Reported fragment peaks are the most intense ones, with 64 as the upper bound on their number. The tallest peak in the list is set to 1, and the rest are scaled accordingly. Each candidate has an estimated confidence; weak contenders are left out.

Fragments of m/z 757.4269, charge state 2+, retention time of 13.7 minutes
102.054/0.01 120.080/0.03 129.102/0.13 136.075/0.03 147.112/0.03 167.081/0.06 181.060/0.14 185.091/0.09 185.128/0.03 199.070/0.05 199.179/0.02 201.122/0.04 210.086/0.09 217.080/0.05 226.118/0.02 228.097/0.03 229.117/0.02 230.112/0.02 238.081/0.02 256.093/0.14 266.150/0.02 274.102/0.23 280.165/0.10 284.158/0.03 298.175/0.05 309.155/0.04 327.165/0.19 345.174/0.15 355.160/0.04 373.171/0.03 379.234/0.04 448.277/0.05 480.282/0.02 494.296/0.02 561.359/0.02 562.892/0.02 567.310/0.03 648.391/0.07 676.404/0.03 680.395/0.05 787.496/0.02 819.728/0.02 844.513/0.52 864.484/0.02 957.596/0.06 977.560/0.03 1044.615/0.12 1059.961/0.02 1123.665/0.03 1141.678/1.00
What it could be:
#1 ESGVPSLPVSLTSIK: 99%
PTMs: none | Calculated monoisotopic mass: 1512.8399 Da | Error: -0.4 ppm | Share of listed intensity explained: 76% | Bond coverage: 10 of 14 | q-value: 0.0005 | Neutral mass: 1512.839 Da
Fragment matches:
y11	1141.678
y8	844.513
b3	274.102
a4	345.174
b3-H2O	256.093
y1-H2O	129.102
y10	1044.615
int(PSL-H2O)	280.165
int(PS)	185.091
y6	648.391
y9	957.596
int(PS-H2O)	167.081
int(PSL)	298.175
y4	448.277
b2-H2O	199.070
b2	217.080
b4-H2O	355.160
int(SL)	201.122
y1	147.112
b4	373.171
y11-H2O	1123.665
int(VPS)	284.158
int(PSLPV)	494.296
y5	561.359
int(VPS-H2O)	266.150
a1	102.054

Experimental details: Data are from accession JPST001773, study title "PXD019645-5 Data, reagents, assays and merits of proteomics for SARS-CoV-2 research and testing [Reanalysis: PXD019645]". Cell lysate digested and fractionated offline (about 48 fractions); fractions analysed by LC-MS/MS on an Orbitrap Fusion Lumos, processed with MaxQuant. Protease: trypsin. Instrument for these spectra: Orbitrap Fusion Lumos.